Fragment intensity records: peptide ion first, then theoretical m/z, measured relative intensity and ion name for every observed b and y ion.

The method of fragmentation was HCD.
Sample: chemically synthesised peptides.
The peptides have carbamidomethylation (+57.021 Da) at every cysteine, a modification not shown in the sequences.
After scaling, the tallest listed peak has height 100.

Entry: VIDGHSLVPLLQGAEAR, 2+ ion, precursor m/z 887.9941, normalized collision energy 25
175.119 10 y1
246.156 7 y2
375.199 3 y3
503.257 5 y5
522.267 12 b5
609.299 24 b6
631.316 6 y6
695.894 13 y13++
722.383 19 b7
724.404 14 y14++
744.400 5 y7
781.918 49 y15++
821.452 62 b8
838.460 10 y16++
954.537 100 y9
1053.605 25 y10
1144.672 3 b11
1166.689 12 y11
1253.721 20 y12
1272.731 2 b12
1562.828 2 y15

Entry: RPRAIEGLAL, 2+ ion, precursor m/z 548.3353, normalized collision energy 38
132.102 100 y1
203.139 53 y2
254.161 8 b2
362.217 39 b6++
390.727 56 b7++
447.269 53 b8++
482.788 36 b9++
780.448 21 b7
893.532 11 b8
939.562 33 y9
964.569 7 b9

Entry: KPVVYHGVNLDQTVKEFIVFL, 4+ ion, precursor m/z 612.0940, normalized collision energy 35
132.102 62 y1
226.155 5 b2
279.170 100 y2
325.223 6 b3
362.711 5 b6++
378.239 2 y3
391.221 11 b7++
424.292 8 b4
440.756 8 b8++
497.777 17 b9++
554.319 12 b10++
587.355 8 b5
603.328 24 b16+++
611.833 30 b11++
620.340 5 y16+++
652.351 20 b17+++
674.695 3 y17+++
675.862 17 b12++
690.046 2 b18+++
724.414 10 b6
726.386 23 b13++
773.091 12 y20+++
775.920 23 b14++
781.436 4 b7
839.967 5 b15++
880.504 7 b8
904.489 14 b16++
978.023 17 b17++
994.547 3 b9
1034.565 16 b18++
1084.099 3 b19++
1107.631 3 b10

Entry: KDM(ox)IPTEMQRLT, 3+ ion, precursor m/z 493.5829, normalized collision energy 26
120.066 67 y1
244.129 6 b2
301.154 6 b5++
324.679 20 y5++
351.678 11 b6++
389.251 20 y3
391.165 6 b3
488.250 93 y8++
504.249 96 b4
517.309 81 y4
623.800 14 b10++
648.350 100 y5
680.342 21 b11++
702.349 19 b6
777.392 35 y6
831.392 37 b7
878.440 13 y7

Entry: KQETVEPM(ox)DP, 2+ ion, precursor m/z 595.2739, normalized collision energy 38
116.071 100 y1
231.098 55 y2
257.161 17 b2
378.133 9 y3
386.203 14 b3
475.186 34 y4
487.251 10 b4
586.320 27 b5
715.362 49 b6
1074.477 5 b9

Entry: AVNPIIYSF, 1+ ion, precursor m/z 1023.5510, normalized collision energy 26
166.086 1 y1
171.113 3 b2
253.118 3 y2
285.156 32 b3
382.208 34 b4
416.182 3 y3
495.293 92 b5
529.266 6 y4
608.377 100 b6
642.350 1 y5
739.403 62 y6
771.440 47 b7
853.445 10 y7
858.472 20 b8

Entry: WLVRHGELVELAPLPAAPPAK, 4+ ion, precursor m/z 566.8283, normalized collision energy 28
147.113 3 y1
300.171 1 b2
315.203 2 y3
326.195 66 y7++
407.224 1 b10+++
412.255 27 y4
431.263 4 y9++
439.735 3 b7++
468.598 1 b12+++
483.293 11 y5
496.277 9 b8++
500.949 1 b13+++
545.811 13 b9++
554.330 10 y6
555.340 3 b4
610.333 78 b10++
651.382 92 y7
666.875 81 b11++
692.399 1 b5
702.393 100 b12++
749.421 1 b6
750.920 9 b13++
764.466 3 y8
807.462 7 b14++
861.519 6 y9
878.463 1 b7
991.547 2 b8
1090.616 2 b9
1219.658 2 b10
1332.742 1 b11
1403.779 2 b12